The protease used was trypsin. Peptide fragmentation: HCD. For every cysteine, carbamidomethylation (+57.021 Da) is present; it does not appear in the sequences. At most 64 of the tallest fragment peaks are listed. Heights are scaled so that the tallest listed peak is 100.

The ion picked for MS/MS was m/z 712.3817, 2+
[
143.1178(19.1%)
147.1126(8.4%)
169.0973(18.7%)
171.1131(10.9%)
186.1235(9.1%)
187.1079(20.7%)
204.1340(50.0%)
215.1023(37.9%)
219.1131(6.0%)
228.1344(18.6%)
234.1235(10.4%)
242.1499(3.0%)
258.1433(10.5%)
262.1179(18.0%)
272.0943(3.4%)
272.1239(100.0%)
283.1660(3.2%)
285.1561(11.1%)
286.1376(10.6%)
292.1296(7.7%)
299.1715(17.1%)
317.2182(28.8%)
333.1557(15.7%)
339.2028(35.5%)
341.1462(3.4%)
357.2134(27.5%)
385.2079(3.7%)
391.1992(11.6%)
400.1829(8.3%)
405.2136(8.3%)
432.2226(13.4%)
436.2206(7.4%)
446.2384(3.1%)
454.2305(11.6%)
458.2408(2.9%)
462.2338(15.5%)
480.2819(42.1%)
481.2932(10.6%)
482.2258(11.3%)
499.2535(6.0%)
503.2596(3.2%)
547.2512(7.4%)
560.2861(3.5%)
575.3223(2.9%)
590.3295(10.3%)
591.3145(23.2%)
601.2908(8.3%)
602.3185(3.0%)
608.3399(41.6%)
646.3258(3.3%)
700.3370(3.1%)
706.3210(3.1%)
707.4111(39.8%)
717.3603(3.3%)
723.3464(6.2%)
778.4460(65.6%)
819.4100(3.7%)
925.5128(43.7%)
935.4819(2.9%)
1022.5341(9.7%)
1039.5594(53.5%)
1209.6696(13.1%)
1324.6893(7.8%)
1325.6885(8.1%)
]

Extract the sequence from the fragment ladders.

A precursor at m/z 712.3817 with charge 2+ means a neutral mass of 1422.749 Da.

y ladder (C-terminus first), start = water + proton (19.018):
y1 147.1126: +128.0948 = K
y2 204.1340: +57.0214 = G
y3 317.2182: +113.0842 = L/I
y4 480.2819: +163.0637 = Y
y5 608.3399: +128.0580 = Q
y6 707.4111: +99.0712 = V
y7 778.4460: +71.0349 = A
y8 925.5128: +147.0668 = F
y9 1039.5594: +114.0466 = N
y11 1209.6696: +170.1102 = possibly A + V, or G + L/I (order not shown)
y12 1324.6893: +115.0197 = D
The whole peptide (MH+) lies 99.07 above the last y ion, matching V

b series, read from the N-terminus, starting from a proton (1.007):
b2 215.1023: +214.0950 = possibly D + V (order not shown)
b3 272.1239: +57.0216 = G
b4 385.2079: +113.0840 = L/I
b5 499.2535: +114.0456 = N
b6 646.3258: +147.0723 = F
b7 717.3603: +71.0345 = A

The peptide assignment is VDGLNFAVQYLGK, for which the calculated mass is 1422.751 Da. The mass differences alone cannot distinguish L from I.

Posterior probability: 0.99
Matched peaks: 147.1126 y1, 204.1340 y2, 317.2182 y3, 480.2819 y4, 608.3399 y5, 707.4111 y6, 778.4460 y7, 925.5128 y8, 1039.5594 y9, 1209.6696 y11, 1324.6893 y12, 215.1023 b2, 272.1239 b3, 385.2079 b4, 499.2535 b5, 646.3258 b6, 717.3603 b7, 186.1235 y2-H2O, 591.3145 y5-NH3, 1022.5341 y9-NH3, 482.2258 b5-NH3, 700.3370 b7-NH3, 187.1079 a2, 357.2134 a4, 143.1178 GL-CO internal, 171.1131 GL internal, 219.1131 FA internal, 228.1344 LN internal, 234.1235 NF-CO internal, 262.1179 NF internal, 285.1561 GLN internal, 286.1376 DGL internal, 292.1296 QY internal, 299.1715 AVQ internal, 333.1557 NFA internal, 391.1992 VQY internal, 400.1829 DGLN internal, 405.2136 QYL internal, 432.2226 GLNF internal, 446.2384 LNFA internal, 462.2338 AVQY internal, 1325.6885 y12 M+1